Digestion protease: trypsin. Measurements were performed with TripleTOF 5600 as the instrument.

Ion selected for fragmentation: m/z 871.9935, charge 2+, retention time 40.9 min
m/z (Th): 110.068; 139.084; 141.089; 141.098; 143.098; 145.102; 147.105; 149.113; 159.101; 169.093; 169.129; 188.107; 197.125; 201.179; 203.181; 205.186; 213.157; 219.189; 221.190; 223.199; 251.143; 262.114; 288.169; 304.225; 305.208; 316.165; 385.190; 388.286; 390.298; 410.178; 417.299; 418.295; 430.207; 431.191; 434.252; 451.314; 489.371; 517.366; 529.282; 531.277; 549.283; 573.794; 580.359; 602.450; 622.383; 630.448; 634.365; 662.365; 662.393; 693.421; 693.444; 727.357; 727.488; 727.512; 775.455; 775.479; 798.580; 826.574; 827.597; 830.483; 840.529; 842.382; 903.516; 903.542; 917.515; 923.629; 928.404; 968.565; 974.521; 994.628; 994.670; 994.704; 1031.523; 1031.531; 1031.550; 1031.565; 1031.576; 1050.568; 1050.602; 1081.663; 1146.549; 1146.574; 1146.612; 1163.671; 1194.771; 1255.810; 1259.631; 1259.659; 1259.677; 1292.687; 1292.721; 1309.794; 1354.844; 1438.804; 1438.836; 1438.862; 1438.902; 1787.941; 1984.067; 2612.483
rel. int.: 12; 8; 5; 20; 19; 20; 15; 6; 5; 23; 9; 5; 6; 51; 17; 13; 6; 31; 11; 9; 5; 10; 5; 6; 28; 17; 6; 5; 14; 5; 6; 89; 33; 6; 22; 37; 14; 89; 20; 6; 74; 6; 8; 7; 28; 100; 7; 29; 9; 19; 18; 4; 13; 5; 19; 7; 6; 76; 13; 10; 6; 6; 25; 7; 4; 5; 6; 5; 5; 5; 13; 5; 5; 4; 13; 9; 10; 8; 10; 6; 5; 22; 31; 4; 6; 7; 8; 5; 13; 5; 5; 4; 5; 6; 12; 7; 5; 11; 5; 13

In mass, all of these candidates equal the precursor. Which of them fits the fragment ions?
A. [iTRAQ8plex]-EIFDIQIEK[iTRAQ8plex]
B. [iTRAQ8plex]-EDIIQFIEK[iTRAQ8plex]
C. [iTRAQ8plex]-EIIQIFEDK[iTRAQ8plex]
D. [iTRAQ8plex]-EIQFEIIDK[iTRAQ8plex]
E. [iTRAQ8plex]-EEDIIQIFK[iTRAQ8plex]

B, peptide [iTRAQ8plex]-EDIIQFIEK[iTRAQ8plex]. Matching the b and y ions to the spectrum gives 7 for A, 14 for B, 3 for C, 3 for D and 3 for E.

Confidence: 99%
What each peak is: b1 at 434.25 | y1 at 451.31 | b2-H2O at 531.28 | b2 at 549.28 | y2 at 580.36 | a3 at 634.37 | b3 at 662.37 | y3 at 693.44 | b4 at 775.46 | y4 at 840.53 | b5 at 903.52 | y5 at 968.57 | b6 at 1050.57 | y6 at 1081.66 | b7-NH3 at 1146.61 | b7 at 1163.67 | b8 at 1292.69 | y8-NH3 at 1292.72